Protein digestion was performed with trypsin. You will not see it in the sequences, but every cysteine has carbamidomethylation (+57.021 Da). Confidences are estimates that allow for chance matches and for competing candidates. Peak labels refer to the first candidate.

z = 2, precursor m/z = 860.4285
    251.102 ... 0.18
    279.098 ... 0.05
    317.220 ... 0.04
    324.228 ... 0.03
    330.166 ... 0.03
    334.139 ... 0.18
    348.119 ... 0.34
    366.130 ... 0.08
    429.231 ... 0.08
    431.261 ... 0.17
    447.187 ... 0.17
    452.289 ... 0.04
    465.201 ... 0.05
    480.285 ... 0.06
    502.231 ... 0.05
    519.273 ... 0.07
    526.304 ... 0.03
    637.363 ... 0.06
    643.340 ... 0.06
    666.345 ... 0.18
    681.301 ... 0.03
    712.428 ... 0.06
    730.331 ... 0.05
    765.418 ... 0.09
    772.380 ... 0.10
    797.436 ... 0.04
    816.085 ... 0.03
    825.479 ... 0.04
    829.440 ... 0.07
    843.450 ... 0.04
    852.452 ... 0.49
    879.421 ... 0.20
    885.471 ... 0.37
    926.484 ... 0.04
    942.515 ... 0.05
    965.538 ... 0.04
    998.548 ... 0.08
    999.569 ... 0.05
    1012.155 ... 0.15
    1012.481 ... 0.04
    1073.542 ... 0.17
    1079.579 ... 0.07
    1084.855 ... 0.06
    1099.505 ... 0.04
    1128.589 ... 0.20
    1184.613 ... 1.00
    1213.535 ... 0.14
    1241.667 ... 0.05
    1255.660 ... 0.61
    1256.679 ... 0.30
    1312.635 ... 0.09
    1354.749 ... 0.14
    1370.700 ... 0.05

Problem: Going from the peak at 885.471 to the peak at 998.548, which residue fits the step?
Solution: The spacing comes out at 113.077. That corresponds to leucine or isoleucine (L/I), residue mass 113.084.

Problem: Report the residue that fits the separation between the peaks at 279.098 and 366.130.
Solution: The gap is 87.032, which matches serine (S), residue mass 87.032.

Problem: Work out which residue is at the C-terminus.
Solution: K, lysine.

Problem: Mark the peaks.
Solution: {"y3": 317.220, "y4": 480.285, "y5": 643.340, "y6": 772.380, "y7": 885.471, "y8": 998.548, "y10": 1184.613, "y11": 1255.660, "y12": 1354.749, "b2": 279.098, "b3": 366.130, "b4": 465.201, "b3-H2O": 348.119, "b4-H2O": 447.187, "a2": 251.102}

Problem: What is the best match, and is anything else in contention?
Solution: DYSVAGEILEYYGIK
Assignment confidence: high

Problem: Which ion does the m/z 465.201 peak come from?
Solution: The signal at m/z 465.201 corresponds to b4, namely the first 4 residues (DYSV), charge 1+.

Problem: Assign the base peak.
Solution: The ion y10 gives the peak at m/z 1184.613; it corresponds to the last 10 residues (GEILEYYGIK), charge 1+.